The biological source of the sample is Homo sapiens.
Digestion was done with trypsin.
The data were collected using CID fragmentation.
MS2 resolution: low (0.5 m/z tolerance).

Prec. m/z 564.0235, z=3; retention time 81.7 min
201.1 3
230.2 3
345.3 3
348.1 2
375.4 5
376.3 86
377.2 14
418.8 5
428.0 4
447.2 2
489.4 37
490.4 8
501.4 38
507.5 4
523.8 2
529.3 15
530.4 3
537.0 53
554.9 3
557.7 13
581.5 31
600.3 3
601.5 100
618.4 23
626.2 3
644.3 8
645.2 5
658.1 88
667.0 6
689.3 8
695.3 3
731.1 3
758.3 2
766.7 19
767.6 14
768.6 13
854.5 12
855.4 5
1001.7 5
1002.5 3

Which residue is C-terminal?
Lysine [K].

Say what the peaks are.
376.3 [y1]; 489.4 [y2]; 618.4 [y3]; 689.3 [y4]; 345.3 [y4++]; 523.8 [y7++]; 644.3 [b4]; 854.5 [b6]; 428.0 [b6++]; 1001.7 [b7]; 501.4 [b7++]; 537.0 [b8++]; 601.5 [b9++]; 658.1 [b10++]; 600.3 [y3-H2O]; 529.3 [a3]; 377.2 [y1 isotope]; 490.4 [y2 isotope]; 855.4 [b6 isotope]; 1002.5 [b7 isotope]

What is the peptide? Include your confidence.
(tmt)-TIISPLFAELK(tmt)
Match probability: 0.99
Close rivals: nothing close

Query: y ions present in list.
y1, y2, y3, y4 and y7.